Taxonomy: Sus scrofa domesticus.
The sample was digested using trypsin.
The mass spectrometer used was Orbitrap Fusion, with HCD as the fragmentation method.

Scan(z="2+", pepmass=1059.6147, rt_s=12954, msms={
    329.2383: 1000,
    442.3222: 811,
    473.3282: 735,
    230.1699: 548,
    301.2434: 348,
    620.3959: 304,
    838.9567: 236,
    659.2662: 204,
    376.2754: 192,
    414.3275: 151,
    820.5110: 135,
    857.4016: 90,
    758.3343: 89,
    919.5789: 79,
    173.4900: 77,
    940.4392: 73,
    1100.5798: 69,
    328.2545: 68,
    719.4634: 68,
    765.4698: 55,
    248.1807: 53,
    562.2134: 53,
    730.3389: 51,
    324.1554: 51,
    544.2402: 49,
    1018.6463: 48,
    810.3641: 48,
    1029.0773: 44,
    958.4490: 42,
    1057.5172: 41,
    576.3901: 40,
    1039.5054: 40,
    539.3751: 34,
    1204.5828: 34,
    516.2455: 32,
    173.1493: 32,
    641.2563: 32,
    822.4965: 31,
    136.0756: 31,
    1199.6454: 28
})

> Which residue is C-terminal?
Lysine (K)

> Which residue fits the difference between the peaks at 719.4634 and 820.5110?
Subtraction gives 101.0476, which matches the residue mass of threonine (T) (101.0477).

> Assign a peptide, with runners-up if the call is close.
  [+229.1629]-VIPPEGYDVVTVFPK[+229.1629] (prob. 99%)

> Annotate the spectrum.
136.0756 → Imm-Y
230.1699 → intact tag
301.2434 → a1
324.1554 → int. PPE
329.2383 → b1
376.2754 → y1
414.3275 → a2
442.3222 → b2
473.3282 → y2
539.3751 → b3
544.2402 → int. PPEGY
562.2134 → int. PEGYD
620.3959 → y3
659.2662 → int. PPEGYD
719.4634 → y4
765.4698 → b5
820.5110 → y5
822.4965 → b6
838.9567 → y13²⁺
919.5789 → y6
1018.6463 → y7
1100.5798 → b8
1199.6454 → b9

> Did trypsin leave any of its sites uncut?
No, none.

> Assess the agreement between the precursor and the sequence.
The theoretical m/z is 1059.6162, which gives an error of -1.4 ppm.

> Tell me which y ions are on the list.
y1, y2, y3, y4, y5, y6, y7 and y13.